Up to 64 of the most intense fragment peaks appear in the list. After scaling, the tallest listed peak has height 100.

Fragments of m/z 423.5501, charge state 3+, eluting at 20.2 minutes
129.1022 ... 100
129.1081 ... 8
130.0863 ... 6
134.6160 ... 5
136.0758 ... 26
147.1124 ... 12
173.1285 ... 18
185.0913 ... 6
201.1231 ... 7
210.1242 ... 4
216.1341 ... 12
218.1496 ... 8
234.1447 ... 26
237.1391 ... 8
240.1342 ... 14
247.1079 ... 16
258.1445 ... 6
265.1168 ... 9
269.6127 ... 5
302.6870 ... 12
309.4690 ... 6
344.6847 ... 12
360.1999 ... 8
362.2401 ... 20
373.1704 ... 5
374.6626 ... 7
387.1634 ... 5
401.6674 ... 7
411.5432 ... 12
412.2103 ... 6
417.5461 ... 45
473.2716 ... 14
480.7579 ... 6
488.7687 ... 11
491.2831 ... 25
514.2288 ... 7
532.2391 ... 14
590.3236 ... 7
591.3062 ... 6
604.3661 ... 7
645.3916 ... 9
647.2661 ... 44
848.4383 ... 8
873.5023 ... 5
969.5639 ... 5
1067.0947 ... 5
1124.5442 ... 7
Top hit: EYKEDLEKSK
Chance of being right: 99%
Elemental formula: C55H89N13O21
Calculated mass: 1267.6296 Da
Precursor mass error: -0.9 ppm
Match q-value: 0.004
Protein match: PAX3- and PAX7-binding protein 1 (PAXBP1, Q9Y5B6)
Residues: 138-147
Observed mass: 1267.628 Da
Peak labels: 129.1022 -> y1-H2O, 130.0863 -> y1-NH3, 136.0758 -> imm. Y, 147.1124 -> y1, 216.1341 -> y2-H2O, 234.1447 -> y2, 237.1391 -> y4-H2O^2+, 240.1342 -> internal KE-H2O, 258.1445 -> internal KE, 265.1168 -> a2, 302.6870 -> y5^2+, 360.1999 -> y6^2+, 362.2401 -> y3, 373.1704 -> internal KED, 417.5461 -> prec-H2O^3+, 473.2716 -> y4-H2O, 488.7687 -> y8^2+, 491.2831 -> y4, 532.2391 -> b4-H2O, 604.3661 -> y5, 647.2661 -> b5-H2O, 848.4383 -> y7

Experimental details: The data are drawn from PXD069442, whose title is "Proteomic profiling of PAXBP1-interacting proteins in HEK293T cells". The sample was prepared from Homo sapiens. Sample details: strain: HEK293T; material: cells; extract: in-gel tryptic digest of gel slices. Proteins were proteolysed with trypsin. For these measurements the instrument was Orbitrap Fusion and fragmentation was done by HCD.